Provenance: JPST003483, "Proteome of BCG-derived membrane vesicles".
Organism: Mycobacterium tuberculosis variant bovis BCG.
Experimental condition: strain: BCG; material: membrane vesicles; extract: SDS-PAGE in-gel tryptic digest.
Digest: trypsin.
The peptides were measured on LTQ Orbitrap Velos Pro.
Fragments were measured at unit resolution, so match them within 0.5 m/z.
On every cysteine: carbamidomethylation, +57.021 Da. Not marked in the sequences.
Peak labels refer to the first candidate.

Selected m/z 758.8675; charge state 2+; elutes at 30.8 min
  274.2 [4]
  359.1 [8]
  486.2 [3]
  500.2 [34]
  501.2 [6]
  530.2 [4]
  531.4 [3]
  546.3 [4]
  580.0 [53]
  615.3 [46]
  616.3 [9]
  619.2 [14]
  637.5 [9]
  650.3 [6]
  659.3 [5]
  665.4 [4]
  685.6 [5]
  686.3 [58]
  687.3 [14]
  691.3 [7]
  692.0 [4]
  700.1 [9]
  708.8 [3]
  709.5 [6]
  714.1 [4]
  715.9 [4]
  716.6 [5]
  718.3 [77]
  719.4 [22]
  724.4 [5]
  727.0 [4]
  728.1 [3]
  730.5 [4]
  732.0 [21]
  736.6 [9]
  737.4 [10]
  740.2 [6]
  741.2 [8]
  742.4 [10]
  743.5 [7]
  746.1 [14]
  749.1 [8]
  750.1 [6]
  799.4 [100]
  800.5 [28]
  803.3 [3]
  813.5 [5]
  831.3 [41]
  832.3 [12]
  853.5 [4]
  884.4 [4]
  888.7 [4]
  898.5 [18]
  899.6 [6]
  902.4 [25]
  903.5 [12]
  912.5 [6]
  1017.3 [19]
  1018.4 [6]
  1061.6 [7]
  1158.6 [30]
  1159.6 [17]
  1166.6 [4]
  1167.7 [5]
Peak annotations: y4 (500.2); y5 +D (615.3); y6 +A (686.3); y7 +L (799.4); y8 +V (898.5); y9 +Y (1061.6); y10 +P (1158.6); y10^2+ (580.0); y11^2+ +D (637.5); y13^2+ +DA (730.5); b4 (359.1); b6 +PY (619.2); b7 +V (718.3); b8 +L (831.3); b9 +A (902.4); b10 +D (1017.3); b9-H2O (884.4); y4 iso1 (501.2); y5 iso1 (616.3); y6 iso1 (687.3); b7 iso1 (719.4); y7 iso1 (800.5); b8 iso1 (832.3); y8 iso1 (899.6); b9 iso1 (903.5); b10 iso1 (1018.4); y10 iso1 (1159.6)
Best hit: GDADPYVLADPVER
Estimated confidence: 0.99
Modifications: none; Chemical formula: C66H101N17O24; Precursor error: -0.1 ppm; Share of listed intensity explained: 75%; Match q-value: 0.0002; Neutral mass: 1515.720 Da